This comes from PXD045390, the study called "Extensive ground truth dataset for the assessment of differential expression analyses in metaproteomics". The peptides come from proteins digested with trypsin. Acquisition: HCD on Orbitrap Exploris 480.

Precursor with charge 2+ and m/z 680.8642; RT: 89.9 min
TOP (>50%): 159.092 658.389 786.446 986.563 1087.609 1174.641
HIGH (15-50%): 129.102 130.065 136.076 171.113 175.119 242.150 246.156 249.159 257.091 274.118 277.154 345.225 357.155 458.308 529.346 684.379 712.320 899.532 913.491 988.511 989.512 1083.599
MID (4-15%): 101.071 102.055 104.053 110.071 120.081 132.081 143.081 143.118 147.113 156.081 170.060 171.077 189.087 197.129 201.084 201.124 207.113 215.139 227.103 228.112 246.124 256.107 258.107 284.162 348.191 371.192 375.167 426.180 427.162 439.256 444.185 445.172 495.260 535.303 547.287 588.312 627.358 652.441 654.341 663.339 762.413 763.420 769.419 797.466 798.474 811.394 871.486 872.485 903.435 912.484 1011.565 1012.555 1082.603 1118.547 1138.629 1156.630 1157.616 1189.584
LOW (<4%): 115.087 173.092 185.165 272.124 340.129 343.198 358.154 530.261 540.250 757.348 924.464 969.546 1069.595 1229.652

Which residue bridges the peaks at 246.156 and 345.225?
Peak-to-peak difference 99.069; matches valine (V), residue mass 99.068.

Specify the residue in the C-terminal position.
Arginine [R].

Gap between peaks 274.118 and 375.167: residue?
The step is 101.049; threonine (T) has residue mass 101.048 and matches it.

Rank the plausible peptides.
WSTSLQEALVAR (near certain, 99%)

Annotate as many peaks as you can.
imm(Q) at 101.071 | imm(E) at 102.055 | internal VA-CO at 143.118 | imm(W) at 159.092 | internal ST-H2O at 171.077 | internal VA at 171.113 | y(1) at 175.119 | internal ST at 189.087 | internal SL at 201.124 | internal LQ at 242.150 | a(2) at 246.124 | y(2) at 246.156 | b(2)-H2O at 256.107 | internal QE at 258.107 | b(2) at 274.118 | y(3) at 345.225 | b(3)-H2O at 357.155 | internal LQE at 371.192 | b(3) at 375.167 | b(4)-H2O at 444.185 | y(4) at 458.308 | y(5) at 529.346 | y(10)-H2O^2 at 535.303 | y(6) at 658.389 | y(7)-NH3 at 769.419 | y(7) at 786.446 | y(8) at 899.532 | y(9) at 986.563 | y(10)-H2O at 1069.595 | y(10) at 1087.609 | y(11)-H2O at 1156.630 | y(11)-NH3 at 1157.616 | y(11) at 1174.641
Likely interfering peptide: YLAVDLGPQNIR, charge 2, m/z 679.88; its peaks: b(2) at 277.154 | b(3) at 348.191 | y(5) at 627.358 | y(6) at 684.379 | y(7) at 797.466 | y(8) at 912.484